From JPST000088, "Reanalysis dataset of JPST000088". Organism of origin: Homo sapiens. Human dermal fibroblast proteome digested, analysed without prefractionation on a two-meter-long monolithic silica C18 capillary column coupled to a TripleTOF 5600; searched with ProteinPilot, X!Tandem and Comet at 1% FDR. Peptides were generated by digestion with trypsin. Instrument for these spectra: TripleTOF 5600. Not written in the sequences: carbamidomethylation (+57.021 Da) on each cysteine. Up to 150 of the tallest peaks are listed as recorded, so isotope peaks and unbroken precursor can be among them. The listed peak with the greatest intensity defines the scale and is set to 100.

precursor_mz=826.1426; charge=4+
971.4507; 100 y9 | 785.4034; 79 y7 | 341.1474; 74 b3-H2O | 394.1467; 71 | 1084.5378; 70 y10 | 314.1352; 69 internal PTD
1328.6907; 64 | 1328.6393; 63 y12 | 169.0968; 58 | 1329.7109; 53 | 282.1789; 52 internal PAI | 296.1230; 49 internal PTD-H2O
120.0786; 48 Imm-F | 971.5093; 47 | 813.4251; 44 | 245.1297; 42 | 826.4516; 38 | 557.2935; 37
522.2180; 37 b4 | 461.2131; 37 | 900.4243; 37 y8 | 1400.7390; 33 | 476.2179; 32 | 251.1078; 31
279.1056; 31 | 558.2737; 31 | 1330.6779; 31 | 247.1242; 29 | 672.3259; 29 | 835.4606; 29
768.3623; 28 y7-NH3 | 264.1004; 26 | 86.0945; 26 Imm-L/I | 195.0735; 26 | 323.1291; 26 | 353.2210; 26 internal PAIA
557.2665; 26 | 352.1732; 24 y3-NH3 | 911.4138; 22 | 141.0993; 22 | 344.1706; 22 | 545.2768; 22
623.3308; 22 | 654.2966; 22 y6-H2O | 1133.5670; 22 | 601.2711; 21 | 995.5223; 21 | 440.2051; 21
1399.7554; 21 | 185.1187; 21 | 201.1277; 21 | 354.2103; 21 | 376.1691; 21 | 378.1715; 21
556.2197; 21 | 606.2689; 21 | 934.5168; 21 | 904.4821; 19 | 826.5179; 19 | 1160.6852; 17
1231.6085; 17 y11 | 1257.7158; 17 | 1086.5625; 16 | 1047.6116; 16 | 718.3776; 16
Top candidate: ETQYVDYDFPTDFPAIAPFLADIDTSHGR (fairly high)
Calculated monoisotopic mass: 3300.5251 Da; Mass error: +4.9 ppm; Bonds covered: 7 of 28; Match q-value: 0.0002; Measured neutral mass: 3300.541 Da